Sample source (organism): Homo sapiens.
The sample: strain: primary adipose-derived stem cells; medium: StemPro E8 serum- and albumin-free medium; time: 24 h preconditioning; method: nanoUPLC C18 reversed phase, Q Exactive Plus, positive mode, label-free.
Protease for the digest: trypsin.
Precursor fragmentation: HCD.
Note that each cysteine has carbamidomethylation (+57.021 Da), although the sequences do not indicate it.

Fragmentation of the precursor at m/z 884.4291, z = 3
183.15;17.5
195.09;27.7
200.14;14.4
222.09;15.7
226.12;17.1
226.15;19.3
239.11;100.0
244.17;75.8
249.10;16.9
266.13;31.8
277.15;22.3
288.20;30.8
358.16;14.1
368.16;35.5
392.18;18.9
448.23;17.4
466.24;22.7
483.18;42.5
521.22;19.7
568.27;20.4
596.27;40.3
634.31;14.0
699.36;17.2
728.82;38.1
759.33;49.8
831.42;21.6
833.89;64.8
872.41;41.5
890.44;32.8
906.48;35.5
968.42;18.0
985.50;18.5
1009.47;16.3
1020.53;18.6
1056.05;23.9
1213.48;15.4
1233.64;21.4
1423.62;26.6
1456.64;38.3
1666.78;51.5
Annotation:
m/z 244.17: y2
m/z 699.36: y6
m/z 1456.64: y12
m/z 728.82: y12^2
m/z 1666.78: y14
m/z 833.89: y14^2
m/z 890.44: y15^2
m/z 239.11: b2
m/z 368.16: b3
m/z 483.18: b4
m/z 596.27: b5
m/z 759.33: b6
m/z 872.41: b7
m/z 985.50: b8
m/z 226.15: y2-18
m/z 568.27: a5
m/z 277.15: internal LY
m/z 358.16: internal EDL
m/z 392.18: internal DLY
m/z 521.22: internal EDLY
Candidates: {"THEDLYIIPIPNCDRN(deam)GNFHPK": "probable, 85%"}
PTMs: deamidation on N16
Mass error: +2.1 ppm
Share of listed intensity explained: 64%
Taxon: Homo sapiens